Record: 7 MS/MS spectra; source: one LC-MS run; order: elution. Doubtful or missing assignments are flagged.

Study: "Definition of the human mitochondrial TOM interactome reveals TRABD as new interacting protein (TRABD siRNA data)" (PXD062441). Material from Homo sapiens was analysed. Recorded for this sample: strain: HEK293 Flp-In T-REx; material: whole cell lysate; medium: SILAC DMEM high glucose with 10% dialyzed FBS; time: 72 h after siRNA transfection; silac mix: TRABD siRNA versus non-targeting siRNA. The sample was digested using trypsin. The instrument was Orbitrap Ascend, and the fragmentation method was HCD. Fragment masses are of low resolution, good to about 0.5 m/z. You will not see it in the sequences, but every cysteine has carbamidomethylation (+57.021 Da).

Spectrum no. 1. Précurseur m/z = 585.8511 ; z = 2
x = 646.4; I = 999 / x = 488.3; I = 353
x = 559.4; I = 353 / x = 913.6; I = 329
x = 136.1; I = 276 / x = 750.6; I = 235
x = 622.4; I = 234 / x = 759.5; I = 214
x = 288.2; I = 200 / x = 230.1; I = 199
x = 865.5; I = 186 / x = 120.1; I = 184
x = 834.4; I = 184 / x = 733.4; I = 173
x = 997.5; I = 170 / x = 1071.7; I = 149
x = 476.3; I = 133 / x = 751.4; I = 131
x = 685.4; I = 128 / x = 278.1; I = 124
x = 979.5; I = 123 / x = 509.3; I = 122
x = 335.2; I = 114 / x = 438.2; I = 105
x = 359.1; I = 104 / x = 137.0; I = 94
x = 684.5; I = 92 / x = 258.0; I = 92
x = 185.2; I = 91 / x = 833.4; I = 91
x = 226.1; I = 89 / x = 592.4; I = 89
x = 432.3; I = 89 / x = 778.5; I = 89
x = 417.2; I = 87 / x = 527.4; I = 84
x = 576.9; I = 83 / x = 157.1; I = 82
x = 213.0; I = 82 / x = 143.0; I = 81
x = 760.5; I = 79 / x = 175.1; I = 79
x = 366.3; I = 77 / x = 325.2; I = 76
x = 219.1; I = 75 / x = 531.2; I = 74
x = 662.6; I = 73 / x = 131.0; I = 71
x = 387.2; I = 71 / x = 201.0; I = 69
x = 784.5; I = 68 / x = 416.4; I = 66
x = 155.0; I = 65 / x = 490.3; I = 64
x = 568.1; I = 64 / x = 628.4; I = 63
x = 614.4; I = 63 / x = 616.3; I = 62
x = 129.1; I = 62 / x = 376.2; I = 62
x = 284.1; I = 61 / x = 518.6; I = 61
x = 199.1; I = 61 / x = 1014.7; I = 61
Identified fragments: 129.1 a2 | 136.1 Imm-Y | 157.1 b2 | 226.1 y2 | 230.1 a3 | 325.2 y3 | 438.2 y4 | 509.3 y5 | 531.2 b5-H2O | 576.9 p-H2O(2+) | 622.4 y6 | 662.6 b6 | 733.4 b7 | 750.6 y7 | 913.6 y8 | 1014.7 y9 | 1071.7 y10
Best candidate: VGTYQLAIVAK(+8.01) [0.99]
Modified residues: a heavy SILAC label on K11
Calculated mass: 1169.6900 Da
Bonds covered: 9 of 10
Protein: Methylthioribose-1-phosphate isomerase (MRI1, Q9BV20)
Location: 260-270
Observed mass: 1169.688 Da

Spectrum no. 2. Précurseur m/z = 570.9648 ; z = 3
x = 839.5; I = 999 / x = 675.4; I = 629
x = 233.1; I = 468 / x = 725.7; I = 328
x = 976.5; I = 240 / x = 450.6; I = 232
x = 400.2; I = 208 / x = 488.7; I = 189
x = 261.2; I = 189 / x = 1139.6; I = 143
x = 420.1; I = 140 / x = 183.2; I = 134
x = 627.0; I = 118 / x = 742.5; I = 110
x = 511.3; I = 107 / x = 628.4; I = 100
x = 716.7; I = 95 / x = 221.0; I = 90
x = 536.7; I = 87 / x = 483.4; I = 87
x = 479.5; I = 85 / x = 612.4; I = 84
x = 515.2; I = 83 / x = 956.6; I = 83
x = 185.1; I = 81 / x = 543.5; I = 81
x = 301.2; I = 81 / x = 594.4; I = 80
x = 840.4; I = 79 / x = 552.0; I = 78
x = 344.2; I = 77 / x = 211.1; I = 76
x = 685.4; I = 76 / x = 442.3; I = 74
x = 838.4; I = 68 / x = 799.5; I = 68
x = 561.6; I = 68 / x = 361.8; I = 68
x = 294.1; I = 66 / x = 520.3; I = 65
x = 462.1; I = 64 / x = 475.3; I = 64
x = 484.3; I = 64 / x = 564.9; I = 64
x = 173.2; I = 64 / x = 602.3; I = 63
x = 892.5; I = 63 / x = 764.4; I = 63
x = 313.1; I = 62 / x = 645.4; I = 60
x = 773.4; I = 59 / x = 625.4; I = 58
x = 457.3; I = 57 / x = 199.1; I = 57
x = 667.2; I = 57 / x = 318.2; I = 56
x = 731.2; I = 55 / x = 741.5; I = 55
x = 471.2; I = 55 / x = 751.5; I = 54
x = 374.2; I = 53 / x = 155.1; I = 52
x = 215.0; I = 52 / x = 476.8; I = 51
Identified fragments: 185.1 y1 | 233.1 a2 | 261.2 b2 | 313.1 y3 | 344.2 b3-H2O | 400.2 y4 | 420.1 y8(2+) | 450.6 y12(3+) | 488.7 y9(2+) | 515.2 y5 | 627.0 y11(2+) | 628.4 y6 | 675.4 y12(2+) | 725.7 y13(2+) | 742.5 y7 | 839.5 y8 | 840.4 y8 M+1 | 976.5 y9 | 1139.6 y10
Best candidate: FLTPIYHPNIDSAGR(+10.01) [0.99]
Modified residues: a heavy SILAC label on R15
Calculated mass: 1709.8765 Da
Bonds covered: 12 of 14
Protein: Ubiquitin-conjugating enzyme E2 T (UBE2T, Q9NPD8)
Location: 70-84
Observed mass: 1709.873 Da

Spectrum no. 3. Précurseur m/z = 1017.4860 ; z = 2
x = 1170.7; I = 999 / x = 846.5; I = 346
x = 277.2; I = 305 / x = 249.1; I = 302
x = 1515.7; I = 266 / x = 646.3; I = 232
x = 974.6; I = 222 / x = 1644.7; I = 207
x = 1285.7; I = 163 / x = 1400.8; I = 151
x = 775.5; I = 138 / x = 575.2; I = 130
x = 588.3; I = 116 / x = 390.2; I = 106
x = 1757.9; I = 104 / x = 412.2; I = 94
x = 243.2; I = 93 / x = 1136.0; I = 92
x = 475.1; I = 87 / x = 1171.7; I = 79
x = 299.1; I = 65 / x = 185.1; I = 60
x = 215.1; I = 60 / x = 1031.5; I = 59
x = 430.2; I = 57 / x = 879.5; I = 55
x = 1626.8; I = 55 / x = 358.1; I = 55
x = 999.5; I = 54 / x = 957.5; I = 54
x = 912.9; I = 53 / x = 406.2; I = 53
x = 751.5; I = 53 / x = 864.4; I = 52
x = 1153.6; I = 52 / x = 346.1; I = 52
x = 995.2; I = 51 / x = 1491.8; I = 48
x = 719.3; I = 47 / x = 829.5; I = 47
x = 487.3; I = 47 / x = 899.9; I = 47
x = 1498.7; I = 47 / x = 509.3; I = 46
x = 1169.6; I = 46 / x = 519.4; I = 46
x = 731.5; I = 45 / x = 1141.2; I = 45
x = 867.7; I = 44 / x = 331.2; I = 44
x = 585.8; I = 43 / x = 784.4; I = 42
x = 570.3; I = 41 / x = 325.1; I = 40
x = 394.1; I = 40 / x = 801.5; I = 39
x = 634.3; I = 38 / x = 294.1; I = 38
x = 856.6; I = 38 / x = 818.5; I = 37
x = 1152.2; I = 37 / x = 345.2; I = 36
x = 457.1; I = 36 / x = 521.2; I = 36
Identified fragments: 185.1 y1 | 249.1 a2 | 277.2 b2 | 299.1 y2 | 390.2 b3 | 412.2 y3 | 519.4 b4 | 575.2 y4 | 585.8 y10(2+) | 634.3 b5 | 646.3 y5 | 775.5 y6 | 829.5 y7-NH3 | 846.5 y7 | 864.4 b7 | 879.5 y15(2+) | 957.5 y8-NH3 | 974.6 y8 | 1153.6 y10-NH3 | 1170.7 y10 | 1171.7 y10 M+1 | 1285.7 y11 | 1400.8 y12 | 1498.7 y13-NH3 | 1515.7 y13 | 1626.8 y14-H2O | 1644.7 y14 | 1757.9 y15
Best candidate: LYLEDDDPVQAEAYINR(+10.01) [0.99]
Modified residues: a heavy SILAC label on R17
Calculated mass: 2032.9617 Da
Bonds covered: 14 of 16
Protein: COP9 signalosome complex subunit 4 (COPS4, Q9BT78)
Location: 154-170
Observed mass: 2032.957 Da

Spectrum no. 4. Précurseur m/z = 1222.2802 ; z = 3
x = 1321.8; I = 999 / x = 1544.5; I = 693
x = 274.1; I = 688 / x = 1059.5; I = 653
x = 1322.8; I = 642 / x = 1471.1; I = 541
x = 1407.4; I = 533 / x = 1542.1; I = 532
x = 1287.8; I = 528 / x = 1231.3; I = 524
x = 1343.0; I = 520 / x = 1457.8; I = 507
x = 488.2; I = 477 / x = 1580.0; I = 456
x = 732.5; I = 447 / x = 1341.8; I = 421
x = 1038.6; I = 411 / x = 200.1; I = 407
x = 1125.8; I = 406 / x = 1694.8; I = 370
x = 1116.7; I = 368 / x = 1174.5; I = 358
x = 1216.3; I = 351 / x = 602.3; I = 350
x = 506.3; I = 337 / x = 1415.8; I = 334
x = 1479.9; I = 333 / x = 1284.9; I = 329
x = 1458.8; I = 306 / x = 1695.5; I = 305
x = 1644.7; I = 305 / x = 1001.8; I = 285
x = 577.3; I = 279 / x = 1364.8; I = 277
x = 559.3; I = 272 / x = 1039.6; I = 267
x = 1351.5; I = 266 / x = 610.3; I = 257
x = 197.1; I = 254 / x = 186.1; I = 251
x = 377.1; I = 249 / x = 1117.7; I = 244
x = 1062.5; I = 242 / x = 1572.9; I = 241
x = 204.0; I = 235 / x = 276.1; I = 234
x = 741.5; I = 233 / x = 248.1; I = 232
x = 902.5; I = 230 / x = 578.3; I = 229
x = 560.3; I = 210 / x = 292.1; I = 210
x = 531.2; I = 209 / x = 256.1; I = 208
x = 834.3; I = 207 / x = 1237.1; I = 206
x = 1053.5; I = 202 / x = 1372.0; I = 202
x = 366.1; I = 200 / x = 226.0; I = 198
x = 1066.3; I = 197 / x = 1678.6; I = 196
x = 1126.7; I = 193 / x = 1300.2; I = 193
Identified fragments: 377.1 b4 | 488.2 b5-H2O | 506.3 b5 | 531.2 y5 | 559.3 b6-H2O or b12(2+) | 577.3 b6 | 602.3 y6 | 1001.8 y21(2+) | 1053.5 y33(3+) | 1059.5 y22(2+) | 1678.6 y35-H2O(2+)
Best candidate: M(+15.99)AASEAAVVSSPSLKTDTSPVLETAGTVAAMAATPSAR with an M+2 precursor [0.35]
Observed mass: 3663.819 Da (M+2 peak)

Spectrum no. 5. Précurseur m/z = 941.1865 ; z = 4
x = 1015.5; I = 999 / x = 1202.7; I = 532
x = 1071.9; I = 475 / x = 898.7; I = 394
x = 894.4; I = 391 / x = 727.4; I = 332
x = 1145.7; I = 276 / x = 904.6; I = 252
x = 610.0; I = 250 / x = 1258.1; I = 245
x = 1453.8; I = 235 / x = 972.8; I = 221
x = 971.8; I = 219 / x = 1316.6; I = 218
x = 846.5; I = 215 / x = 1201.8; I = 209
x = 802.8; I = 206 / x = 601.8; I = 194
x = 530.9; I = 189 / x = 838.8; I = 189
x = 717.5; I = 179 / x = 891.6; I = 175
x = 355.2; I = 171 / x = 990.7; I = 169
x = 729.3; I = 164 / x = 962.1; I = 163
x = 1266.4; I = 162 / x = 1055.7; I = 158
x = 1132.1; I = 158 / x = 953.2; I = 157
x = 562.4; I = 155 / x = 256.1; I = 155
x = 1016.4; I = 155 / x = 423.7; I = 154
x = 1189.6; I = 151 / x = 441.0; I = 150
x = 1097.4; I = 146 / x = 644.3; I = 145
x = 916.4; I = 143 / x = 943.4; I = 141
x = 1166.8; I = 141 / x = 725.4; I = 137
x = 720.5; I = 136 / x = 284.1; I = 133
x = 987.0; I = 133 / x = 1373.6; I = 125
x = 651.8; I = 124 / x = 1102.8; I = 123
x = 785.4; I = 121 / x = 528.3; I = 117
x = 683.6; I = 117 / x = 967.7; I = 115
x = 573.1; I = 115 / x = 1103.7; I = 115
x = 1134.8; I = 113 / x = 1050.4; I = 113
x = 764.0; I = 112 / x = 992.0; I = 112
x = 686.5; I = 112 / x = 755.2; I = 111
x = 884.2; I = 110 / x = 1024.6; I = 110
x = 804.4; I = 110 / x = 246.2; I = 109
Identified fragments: 355.2 y5(2+) | 423.7 y6(2+) | 562.4 y4 | 573.1 y10(2+) | 727.4 y13(2+) | 846.5 y6 | 916.4 y24(3+) | 1015.5 y18(2+) | 1055.7 y9-H2O | 1071.9 y19(2+) | 1145.7 y20(2+) | 1201.8 y11 | 1202.7 y21(2+) | 1316.6 y12 | 1373.6 y24(2+) | 1453.8 y13
Best candidate: GLPWSCSVEDVQNFLSDCTIHDGAAGVHFIYTR(+10.01) [0.99]
Modified residues: a heavy SILAC label on R33
Calculated mass: 3760.7278 Da
Bonds covered: 12 of 32
Protein: Heterogeneous nuclear ribonucleoprotein F (HNRNPF, P52597)
Location: 17-49
Observed mass: 3760.717 Da

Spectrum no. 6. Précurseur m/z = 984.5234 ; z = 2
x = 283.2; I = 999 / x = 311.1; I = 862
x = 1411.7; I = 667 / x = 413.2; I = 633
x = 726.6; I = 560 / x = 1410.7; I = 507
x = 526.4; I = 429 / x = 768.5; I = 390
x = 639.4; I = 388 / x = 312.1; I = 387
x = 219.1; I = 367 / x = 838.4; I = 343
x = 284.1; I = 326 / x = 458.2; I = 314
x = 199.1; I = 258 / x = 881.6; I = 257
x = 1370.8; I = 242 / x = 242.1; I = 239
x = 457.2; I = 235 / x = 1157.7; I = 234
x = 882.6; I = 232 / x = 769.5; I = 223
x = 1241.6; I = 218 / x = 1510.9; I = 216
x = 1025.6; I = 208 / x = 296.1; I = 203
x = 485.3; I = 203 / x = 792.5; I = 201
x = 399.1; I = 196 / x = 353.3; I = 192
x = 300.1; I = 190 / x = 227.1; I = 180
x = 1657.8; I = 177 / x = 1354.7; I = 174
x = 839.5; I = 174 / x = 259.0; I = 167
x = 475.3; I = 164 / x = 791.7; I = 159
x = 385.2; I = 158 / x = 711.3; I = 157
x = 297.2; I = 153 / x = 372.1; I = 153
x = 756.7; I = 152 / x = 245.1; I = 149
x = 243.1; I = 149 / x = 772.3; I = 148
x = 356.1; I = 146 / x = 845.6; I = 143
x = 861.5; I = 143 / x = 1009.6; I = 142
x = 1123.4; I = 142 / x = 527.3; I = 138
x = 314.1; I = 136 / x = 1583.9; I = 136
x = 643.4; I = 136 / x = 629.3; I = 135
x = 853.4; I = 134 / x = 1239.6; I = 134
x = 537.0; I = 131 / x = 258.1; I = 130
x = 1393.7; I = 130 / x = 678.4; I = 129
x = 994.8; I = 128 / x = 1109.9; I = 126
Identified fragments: 199.1 a2 | 227.1 b2 | 353.3 y3 | 356.1 b3 | 457.2 a4 | 485.3 b4 | 629.3 y5 | 726.6 y6 | 1025.6 y8 | 1241.6 y10 | 1370.8 y11
Best candidate: LLEELEDTWLPYLTPK(+8.01) [0.90]
Modified residues: a heavy SILAC label on K16
Calculated mass: 1967.0383 Da
Bonds covered: 9 of 15
Protein: Alpha-ketoglutarate-dependent dioxygenase FTO (FTO, Q9C0B1)
Location: 19-34
Observed mass: 1967.032 Da

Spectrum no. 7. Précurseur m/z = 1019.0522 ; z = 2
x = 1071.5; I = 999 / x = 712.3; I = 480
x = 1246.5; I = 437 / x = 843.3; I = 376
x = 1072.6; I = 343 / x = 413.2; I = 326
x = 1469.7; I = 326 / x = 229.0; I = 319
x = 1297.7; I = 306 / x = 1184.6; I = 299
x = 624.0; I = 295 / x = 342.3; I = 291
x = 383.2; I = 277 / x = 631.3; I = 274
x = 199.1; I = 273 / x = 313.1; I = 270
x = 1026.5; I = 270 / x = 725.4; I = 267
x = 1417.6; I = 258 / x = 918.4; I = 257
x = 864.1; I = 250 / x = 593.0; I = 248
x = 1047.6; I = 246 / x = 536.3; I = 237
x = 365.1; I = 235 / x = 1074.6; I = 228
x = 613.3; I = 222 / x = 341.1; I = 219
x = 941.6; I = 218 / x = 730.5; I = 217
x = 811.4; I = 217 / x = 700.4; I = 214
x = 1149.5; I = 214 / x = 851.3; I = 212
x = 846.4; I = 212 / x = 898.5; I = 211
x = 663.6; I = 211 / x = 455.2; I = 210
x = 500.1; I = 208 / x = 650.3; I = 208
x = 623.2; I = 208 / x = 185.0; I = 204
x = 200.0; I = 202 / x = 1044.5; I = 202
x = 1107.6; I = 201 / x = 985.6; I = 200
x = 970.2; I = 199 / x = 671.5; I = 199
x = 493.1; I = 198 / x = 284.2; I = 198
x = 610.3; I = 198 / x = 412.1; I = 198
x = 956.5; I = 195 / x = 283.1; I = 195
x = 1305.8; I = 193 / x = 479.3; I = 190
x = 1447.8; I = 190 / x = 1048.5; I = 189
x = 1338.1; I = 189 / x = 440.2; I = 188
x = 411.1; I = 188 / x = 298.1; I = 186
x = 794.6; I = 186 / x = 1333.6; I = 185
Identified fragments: 229.0 b2 | 284.2 y2 | 342.3 b3 | 413.2 y3 | 455.2 b4 | 671.5 a6 | 811.4 y7 | 898.5 b8 | 1026.5 y9 | 1107.6 b10-H2O | 1469.7 y13
Best candidate: EVLLLMQALNTLSTPEEK(+8.01) [0.50]
Observed mass: 2036.090 Da